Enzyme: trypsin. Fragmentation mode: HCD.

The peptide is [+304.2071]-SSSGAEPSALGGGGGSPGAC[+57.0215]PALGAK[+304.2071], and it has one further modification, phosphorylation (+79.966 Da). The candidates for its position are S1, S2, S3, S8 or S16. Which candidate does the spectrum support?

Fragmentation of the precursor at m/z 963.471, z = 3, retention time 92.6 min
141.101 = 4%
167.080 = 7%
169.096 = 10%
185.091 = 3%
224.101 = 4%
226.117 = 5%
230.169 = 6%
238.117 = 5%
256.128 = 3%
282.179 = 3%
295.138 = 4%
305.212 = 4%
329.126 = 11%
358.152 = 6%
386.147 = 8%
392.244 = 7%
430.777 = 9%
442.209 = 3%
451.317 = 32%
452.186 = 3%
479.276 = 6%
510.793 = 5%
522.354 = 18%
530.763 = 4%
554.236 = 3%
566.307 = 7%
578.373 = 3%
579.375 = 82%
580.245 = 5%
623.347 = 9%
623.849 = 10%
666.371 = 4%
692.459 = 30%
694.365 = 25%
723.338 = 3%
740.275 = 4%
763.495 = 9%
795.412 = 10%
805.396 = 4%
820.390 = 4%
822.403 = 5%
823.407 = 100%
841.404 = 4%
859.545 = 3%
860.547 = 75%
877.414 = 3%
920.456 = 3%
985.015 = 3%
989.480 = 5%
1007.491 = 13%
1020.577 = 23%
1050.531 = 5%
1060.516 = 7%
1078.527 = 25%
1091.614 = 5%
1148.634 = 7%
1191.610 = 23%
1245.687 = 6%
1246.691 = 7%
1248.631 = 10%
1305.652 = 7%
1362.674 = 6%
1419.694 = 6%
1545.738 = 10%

With the modification at S16, the peptide reads [+304.2071]-SSSGAEPSALGGGGGS[+79.9663]PGAC[+57.0215]PALGAK[+304.2071]. Take b8 at 1007.491, b9 at 1078.527 and b10 at 1191.610: this evidence fits S16 and not S8. The fragment evidence, b5 at 694.365, b6 at 823.407 and b9 at 1078.527, agrees with S16 but not with S3. The site that agrees with b5 at 694.365, b6 at 823.407 and b9 at 1078.527 is S16 and not S2.

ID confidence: 99%
Fragment ions: internal-PA-CO at 141.101, internal-PS-H2O at 167.080, internal-PA at 169.096, internal-PS at 185.091, internal-PGA at 226.117, internal-PSA-H2O at 238.117, internal-PSA at 256.128, internal-PAL at 282.179, tag ion at 305.212, internal-AC[+57.0215]P at 329.126, internal-PGAC[+57.0215] at 386.147, b1 at 392.244, y6++ at 430.777, internal-C[+57.0215]PAL at 442.209, y1 at 451.317, b2 at 479.276, y7++ at 510.793, y2 at 522.354, internal-PGAC[+57.0215]PA at 554.236, b3 at 566.307, y3 at 579.375, y10++ at 623.347, y10++ iso1 at 623.849, a5 at 666.371, y4 at 692.459, b5 at 694.365, y5 at 763.495, a6 at 795.412, b6-H2O at 805.396, b6 at 823.407, y6 at 860.547, b7 at 920.456, b8-H2O at 989.480, b8 at 1007.491, y7 at 1020.577, a9 at 1050.531, b9-H2O at 1060.516, b9 at 1078.527, y8 at 1091.614, y9 at 1148.634, b10 at 1191.610, y10 at 1245.687, y10 iso1 at 1246.691, b11 at 1248.631, b12 at 1305.652, b13 at 1362.674, b14 at 1419.694, b16-H3PO4 at 1545.738